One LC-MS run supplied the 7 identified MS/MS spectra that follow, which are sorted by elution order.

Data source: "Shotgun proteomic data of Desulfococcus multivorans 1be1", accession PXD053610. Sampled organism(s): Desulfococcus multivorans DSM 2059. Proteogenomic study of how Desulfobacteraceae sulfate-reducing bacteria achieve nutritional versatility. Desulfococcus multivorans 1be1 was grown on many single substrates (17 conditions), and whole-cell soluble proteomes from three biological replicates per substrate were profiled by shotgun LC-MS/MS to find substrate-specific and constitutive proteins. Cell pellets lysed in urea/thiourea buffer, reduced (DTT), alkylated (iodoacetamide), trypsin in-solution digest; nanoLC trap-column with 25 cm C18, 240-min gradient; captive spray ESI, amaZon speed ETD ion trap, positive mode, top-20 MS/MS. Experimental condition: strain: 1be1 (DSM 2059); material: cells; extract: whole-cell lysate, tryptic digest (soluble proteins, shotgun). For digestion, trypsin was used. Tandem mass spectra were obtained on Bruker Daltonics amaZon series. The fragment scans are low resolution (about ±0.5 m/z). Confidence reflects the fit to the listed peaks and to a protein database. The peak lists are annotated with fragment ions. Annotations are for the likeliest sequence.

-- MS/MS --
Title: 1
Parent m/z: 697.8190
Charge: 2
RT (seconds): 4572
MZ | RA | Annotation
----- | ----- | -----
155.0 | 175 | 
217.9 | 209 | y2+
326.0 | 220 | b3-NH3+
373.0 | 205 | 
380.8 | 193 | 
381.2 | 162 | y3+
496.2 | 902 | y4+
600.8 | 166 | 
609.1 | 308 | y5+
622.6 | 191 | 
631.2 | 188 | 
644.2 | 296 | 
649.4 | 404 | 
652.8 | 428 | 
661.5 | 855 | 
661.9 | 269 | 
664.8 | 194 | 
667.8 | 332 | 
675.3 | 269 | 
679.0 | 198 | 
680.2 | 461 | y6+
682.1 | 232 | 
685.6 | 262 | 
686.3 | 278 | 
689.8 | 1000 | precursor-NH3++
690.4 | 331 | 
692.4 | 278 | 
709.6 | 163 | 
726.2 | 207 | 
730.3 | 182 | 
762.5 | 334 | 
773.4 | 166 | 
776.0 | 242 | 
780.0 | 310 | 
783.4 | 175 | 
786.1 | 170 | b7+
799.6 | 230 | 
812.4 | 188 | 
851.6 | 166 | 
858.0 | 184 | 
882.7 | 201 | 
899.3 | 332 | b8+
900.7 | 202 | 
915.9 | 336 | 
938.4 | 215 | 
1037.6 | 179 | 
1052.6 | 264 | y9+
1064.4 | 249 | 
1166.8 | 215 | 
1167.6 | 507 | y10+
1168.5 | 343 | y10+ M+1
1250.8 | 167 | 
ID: NLDDEQALDYAK
Chance of being right: 99%
Modified residues: none
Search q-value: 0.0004
From protein: Nitrite and sulfite reductase 4Fe-4S region (dsmv_3624, S7UJM6)
Observed mass: 1393.623 Da

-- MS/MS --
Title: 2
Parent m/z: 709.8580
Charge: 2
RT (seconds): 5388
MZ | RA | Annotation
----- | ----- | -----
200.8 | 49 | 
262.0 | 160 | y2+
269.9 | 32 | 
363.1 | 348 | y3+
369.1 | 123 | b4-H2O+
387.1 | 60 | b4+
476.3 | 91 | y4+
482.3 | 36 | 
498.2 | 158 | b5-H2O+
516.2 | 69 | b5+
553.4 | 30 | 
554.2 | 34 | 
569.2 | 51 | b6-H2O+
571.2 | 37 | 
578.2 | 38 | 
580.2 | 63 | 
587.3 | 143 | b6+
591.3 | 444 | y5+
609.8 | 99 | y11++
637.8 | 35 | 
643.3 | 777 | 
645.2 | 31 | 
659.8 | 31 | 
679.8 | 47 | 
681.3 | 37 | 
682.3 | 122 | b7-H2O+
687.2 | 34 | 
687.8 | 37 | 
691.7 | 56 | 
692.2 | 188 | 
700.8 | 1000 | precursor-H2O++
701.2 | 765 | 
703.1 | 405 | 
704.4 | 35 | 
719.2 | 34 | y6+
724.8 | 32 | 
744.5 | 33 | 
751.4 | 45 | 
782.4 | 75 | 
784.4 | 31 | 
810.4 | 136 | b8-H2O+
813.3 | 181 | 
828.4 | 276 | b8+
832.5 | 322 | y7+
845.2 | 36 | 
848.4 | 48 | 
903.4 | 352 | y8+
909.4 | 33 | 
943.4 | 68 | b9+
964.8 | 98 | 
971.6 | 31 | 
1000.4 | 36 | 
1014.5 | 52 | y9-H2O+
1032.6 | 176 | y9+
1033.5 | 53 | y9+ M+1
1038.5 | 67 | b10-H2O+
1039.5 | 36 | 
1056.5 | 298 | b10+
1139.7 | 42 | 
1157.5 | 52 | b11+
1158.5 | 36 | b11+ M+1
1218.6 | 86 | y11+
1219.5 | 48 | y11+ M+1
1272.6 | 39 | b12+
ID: AESVEALQDLTDK
Chance of being right: 99%
Modified residues: none
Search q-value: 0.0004
From protein: CO dehydrogenase/acetyl-CoA synthase delta subunit, TIM barrel (dsmv_0561, S7TGG6)
Observed mass: 1417.701 Da

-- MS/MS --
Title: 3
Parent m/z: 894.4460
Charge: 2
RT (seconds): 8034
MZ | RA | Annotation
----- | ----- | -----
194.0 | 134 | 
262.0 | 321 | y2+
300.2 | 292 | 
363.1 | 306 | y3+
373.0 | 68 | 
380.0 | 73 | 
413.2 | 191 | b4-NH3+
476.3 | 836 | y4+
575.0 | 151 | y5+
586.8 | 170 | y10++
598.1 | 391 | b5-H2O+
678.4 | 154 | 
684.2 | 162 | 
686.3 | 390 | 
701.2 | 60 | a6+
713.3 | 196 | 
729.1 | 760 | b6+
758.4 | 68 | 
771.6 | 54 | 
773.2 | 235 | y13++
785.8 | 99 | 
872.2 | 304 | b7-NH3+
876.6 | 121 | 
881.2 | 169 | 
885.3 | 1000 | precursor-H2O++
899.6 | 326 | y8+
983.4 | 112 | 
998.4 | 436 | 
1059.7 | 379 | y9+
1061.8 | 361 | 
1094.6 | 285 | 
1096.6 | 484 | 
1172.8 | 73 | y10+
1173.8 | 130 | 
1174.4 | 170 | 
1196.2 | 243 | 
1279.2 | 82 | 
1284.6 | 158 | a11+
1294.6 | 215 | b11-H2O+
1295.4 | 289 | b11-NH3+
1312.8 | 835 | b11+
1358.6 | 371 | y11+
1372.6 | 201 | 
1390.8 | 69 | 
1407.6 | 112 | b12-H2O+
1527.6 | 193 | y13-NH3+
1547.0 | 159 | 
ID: ENGEWIC(cam)NPLVITDK
Chance of being right: 99%
Modified residues: carbamidomethylation on C7
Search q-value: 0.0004
From protein: 6-oxocyclohex-1-ene-1-carbonyl-CoA hydratase (dsmv_3737, S7U671)
Observed mass: 1786.877 Da

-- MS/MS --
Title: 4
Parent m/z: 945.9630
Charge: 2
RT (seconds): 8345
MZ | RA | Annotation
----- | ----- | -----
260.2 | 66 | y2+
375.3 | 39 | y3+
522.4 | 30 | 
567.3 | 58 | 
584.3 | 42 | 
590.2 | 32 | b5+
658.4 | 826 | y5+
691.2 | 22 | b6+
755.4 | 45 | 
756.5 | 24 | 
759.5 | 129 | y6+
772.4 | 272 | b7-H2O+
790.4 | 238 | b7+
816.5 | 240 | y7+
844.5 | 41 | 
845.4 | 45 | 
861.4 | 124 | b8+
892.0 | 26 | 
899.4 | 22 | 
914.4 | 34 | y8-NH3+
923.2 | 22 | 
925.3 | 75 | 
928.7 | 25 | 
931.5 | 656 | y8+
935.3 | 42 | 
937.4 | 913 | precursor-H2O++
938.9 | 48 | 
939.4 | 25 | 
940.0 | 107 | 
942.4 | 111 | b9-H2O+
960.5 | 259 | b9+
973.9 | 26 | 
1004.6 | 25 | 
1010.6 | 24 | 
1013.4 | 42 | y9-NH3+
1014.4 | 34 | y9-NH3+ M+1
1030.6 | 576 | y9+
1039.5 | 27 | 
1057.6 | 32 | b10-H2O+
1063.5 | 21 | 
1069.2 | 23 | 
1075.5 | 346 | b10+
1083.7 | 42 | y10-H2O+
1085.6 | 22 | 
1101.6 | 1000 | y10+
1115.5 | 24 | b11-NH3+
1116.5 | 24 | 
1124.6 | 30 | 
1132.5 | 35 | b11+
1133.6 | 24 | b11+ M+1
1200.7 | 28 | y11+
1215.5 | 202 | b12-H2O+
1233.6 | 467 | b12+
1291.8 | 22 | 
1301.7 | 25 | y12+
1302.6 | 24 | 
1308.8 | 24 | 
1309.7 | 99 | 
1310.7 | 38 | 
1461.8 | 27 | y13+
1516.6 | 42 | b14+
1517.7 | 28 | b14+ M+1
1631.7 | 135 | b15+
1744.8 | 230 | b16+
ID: DSNLC(cam)TVAVDGTPWDIK
Chance of being right: 99%
Modified residues: carbamidomethylation on C5
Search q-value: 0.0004
From protein: WD40-like beta Propeller containing protein (dsmv_0156, S7TTQ9)
Observed mass: 1889.911 Da

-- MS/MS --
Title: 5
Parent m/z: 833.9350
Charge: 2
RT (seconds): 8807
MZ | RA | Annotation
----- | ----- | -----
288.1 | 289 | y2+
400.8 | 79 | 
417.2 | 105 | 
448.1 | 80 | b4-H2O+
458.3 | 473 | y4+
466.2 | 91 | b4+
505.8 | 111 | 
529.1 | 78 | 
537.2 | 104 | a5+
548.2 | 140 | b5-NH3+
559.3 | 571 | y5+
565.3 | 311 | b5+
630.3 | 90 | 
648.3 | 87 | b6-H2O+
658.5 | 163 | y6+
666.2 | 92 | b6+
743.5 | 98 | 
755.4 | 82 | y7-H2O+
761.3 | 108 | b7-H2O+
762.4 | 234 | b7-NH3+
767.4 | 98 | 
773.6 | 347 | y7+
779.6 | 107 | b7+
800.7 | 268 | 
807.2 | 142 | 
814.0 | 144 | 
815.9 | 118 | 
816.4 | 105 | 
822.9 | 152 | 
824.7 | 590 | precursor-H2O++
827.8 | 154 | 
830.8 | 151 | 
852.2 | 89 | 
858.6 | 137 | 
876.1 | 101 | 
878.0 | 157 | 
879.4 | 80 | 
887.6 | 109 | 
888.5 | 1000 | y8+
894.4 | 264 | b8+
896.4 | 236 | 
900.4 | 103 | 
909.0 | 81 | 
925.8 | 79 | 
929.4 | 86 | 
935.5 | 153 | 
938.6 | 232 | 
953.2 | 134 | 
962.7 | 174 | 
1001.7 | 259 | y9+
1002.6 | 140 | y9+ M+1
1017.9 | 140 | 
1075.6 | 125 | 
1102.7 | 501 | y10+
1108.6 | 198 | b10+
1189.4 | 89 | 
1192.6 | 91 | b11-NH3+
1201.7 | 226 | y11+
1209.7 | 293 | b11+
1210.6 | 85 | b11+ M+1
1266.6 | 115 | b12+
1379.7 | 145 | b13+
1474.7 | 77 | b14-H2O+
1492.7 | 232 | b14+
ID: NSTYVTLDDVTGLIR
Chance of being right: 99%
Modified residues: none
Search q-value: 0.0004
From protein: PHA accumulation regulator DNA-binding protein (dsmv_3715, S7U6Q7)
Observed mass: 1665.855 Da

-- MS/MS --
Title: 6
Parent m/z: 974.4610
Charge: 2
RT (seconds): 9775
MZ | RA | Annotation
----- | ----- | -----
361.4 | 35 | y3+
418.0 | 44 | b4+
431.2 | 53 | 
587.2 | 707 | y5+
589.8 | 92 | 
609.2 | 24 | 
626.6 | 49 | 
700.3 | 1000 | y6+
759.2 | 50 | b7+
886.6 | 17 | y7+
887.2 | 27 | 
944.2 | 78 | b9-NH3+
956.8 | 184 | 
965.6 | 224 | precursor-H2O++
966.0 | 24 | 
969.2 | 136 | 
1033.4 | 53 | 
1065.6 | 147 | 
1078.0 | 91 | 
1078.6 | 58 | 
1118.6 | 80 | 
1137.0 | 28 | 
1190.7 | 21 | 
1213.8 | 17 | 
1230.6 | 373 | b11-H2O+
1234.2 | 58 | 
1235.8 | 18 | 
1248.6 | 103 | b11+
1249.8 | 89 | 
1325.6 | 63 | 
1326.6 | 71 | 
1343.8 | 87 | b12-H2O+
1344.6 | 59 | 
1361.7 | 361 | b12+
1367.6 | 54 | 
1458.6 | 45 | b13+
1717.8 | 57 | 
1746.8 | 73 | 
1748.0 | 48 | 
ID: TTNTLIDMATWLPEEGR
Chance of being right: 90%
Modified residues: none
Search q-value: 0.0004
From protein: Phasin family protein (dsmv_3606, S7UJP5)
Observed mass: 1946.907 Da

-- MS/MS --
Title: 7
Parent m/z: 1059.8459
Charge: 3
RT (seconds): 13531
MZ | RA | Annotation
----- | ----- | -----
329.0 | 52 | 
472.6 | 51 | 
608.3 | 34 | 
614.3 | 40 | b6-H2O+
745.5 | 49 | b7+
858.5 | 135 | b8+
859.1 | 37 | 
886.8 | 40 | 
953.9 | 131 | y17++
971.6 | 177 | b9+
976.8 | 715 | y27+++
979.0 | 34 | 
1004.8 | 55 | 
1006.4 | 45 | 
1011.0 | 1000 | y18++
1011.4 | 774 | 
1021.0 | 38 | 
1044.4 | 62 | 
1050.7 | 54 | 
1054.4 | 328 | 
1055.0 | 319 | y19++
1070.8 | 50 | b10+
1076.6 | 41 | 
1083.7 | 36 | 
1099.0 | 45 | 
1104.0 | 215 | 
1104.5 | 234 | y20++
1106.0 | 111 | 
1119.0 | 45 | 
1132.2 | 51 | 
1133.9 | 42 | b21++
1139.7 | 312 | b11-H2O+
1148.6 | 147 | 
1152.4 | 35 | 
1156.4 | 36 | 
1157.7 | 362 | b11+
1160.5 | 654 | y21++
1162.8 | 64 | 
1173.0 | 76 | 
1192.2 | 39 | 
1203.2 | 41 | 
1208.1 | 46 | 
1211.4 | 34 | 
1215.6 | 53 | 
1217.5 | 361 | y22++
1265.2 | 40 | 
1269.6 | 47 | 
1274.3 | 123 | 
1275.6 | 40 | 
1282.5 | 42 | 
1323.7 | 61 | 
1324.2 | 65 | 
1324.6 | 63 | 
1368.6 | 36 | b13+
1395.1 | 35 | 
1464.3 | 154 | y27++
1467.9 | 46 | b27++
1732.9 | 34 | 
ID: YSPNAVLIIVSNPLDAMC(cam)HVAFETSGFPK
Chance of being right: 90%
Modified residues: carbamidomethylation on C18
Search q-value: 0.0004
From protein: Malate dehydrogenase (mdh, S7TQA2)
Observed mass: 3176.516 Da